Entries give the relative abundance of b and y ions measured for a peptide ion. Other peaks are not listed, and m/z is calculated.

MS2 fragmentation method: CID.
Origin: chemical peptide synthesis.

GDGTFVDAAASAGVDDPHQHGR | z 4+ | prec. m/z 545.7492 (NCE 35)
(166.424 1) <y4+++>
(173.056 2) <b2>
(175.119 1) <y1>
(185.103 2) <y3++>
(212.110 1) <y5+++>
(230.077 1) <b3>
(232.140 1) <y2>
(244.461 2) <y6+++>
(249.133 1) <y4++>
(317.662 2) <y5++>
(321.146 1) <y8+++>
(331.125 4) <b4>
(354.169 1) <y9+++>
(366.188 28) <y6++>
(369.199 2) <y3>
(373.176 2) <y10+++>
(396.855 5) <y11+++>
(423.702 4) <y7++>
(425.866 14) <y12+++>
(449.545 8) <y13+++>
(473.224 5) <y14+++>
(478.193 5) <b5>
(481.215 15) <y8++>
(496.903 8) <y15+++>
(497.258 8) <y4>
(530.750 22) <y9++>
(535.245 10) <y16+++>
(559.260 100) <y10++>
(568.268 15) <y17+++>
(577.262 4) <b6>
(594.779 17) <y11++>
(634.317 1) <y5>
(638.295 25) <y12++>
(650.286 7) <b20+++>
(650.973 9) <y19+++>
(669.980 10) <y20+++>
(673.813 11) <y13++>
(692.289 3) <b7>
(708.323 3) <y21+++>
(709.332 4) <y14++>
(731.370 2) <y6>
(744.851 7) <y15++>
(763.326 2) <b8>
(802.364 3) <y16++>
(834.363 3) <b9>
(842.366 1) <b18++>
(846.397 1) <y7>
(851.898 1) <y17++>
(905.400 4) <b10>
(906.395 3) <b19++>
(925.432 1) <y18++>
(961.423 1) <y8>
(992.432 1) <b11>
(1004.467 1) <y20++>
(1063.469 1) <b12>
(1120.491 1) <b13>
(1449.613 1) <b16>

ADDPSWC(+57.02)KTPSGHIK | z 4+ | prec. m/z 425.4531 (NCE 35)
(133.090 1) <y3+++>
(147.113 1) <y1>
(152.097 1) <y4+++>
(181.108 1) <y5+++>
(187.071 15) <b2>
(199.132 1) <y3++>
(213.459 1) <y6+++>
(247.141 1) <y7+++>
(260.197 1) <y2>
(271.158 1) <y5++>
(289.840 1) <y8+++>
(302.098 11) <b3>
(319.685 8) <y6++>
(343.183 2) <y9+++>
(370.208 2) <y7++>
(397.256 3) <y3>
(399.151 2) <b4>
(405.210 6) <y10+++>
(434.220 8) <y11+++>
(434.256 8) <y8++>
(454.277 2) <y4>
(466.571 100) <y12+++>
(480.538 1) <b13+++>
(480.698 1) <b8++>
(486.183 3) <b5>
(514.271 9) <y9++>
(518.233 1) <b14+++>
(531.221 3) <b9++>
(541.309 3) <y5>
(543.256 8) <y14+++>
(579.748 1) <b10++>
(607.311 5) <y10++>
(623.264 1) <b11++>
(638.362 10) <y6>
(650.827 7) <y11++>
(651.775 1) <b12++>
(672.262 1) <b6>
(699.353 8) <y12++>
(720.304 1) <b13++>
(739.410 1) <y7>
(814.380 1) <y14++>
(832.293 1) <b7>
(867.505 1) <y8>
(960.388 1) <b8>
(1027.535 1) <y9>
(1061.436 1) <b9>

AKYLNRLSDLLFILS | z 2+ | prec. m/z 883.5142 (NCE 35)
(332.218 1) <y3>
(363.203 1) <b3>
(430.261 1) <b7++>
(473.777 1) <b8++>
(476.287 1) <b4>
(479.286 4) <y4>
(531.291 2) <b9++>
(590.330 2) <b5>
(592.370 2) <y5>
(705.455 3) <y6>
(746.431 7) <b6>
(820.482 1) <y7>
(830.993 100) <b14++>
(847.996 1) <y14++>
(859.515 9) <b7>
(907.513 1) <y8>
(946.547 8) <b8>
(1020.598 1) <y9>
(1061.574 22) <b9>
(1174.658 19) <b10>
(1176.699 2) <y10>
(1287.742 37) <b11>
(1290.742 2) <y11>
(1403.826 1) <y12>
(1434.810 12) <b12>
(1547.894 3) <b13>
(1566.889 3) <y13>
(1660.979 1) <b14>
(1694.984 1) <y14>